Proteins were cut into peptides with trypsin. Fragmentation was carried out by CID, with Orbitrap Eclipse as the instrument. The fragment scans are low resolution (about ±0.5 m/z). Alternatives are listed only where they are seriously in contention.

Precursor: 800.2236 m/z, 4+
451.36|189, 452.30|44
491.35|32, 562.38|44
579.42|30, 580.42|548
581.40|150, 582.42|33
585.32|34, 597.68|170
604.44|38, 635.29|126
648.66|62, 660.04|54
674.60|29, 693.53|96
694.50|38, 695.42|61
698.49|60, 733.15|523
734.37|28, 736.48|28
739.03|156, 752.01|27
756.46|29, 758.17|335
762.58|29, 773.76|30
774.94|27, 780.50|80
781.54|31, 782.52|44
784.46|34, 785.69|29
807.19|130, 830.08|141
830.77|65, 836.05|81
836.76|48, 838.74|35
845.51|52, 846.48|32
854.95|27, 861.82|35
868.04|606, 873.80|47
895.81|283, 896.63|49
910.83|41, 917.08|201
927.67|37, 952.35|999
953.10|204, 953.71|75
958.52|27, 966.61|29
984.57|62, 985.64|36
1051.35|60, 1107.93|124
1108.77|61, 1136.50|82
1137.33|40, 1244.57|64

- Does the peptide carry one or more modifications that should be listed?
  Yes. Modification entry: a TMTpro tag on the N-terminus, a TMTpro tag on K2 and a TMTpro tag on K21.

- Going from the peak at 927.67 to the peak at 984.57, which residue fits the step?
  The step is 56.90; glycine (G) has residue mass 57.02 and matches it.

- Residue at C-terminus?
  Lysine, written K.

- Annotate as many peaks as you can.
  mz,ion
451.36,y1
580.42,y2
693.53,y3
780.50,y4
927.67,y5
984.57,y6
895.81,b11++
952.35,b12++
1051.35,b14++
1107.93,b15++
1136.50,b16++
562.38,y2-H2O
762.58,y4-H2O
966.61,y6-H2O
917.08,y14-H2O++
830.08,b10-H2O++
452.30,y1 isotope
581.40,y2 isotope
694.50,y3 isotope
781.54,y4 isotope
985.64,y6 isotope

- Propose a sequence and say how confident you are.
  [+304.2071]-LK[+304.2071]PSNAQSQNILPTIGFSIEK[+304.2071]
Assignment confidence: almost certain, 99%
Other candidates: none in contention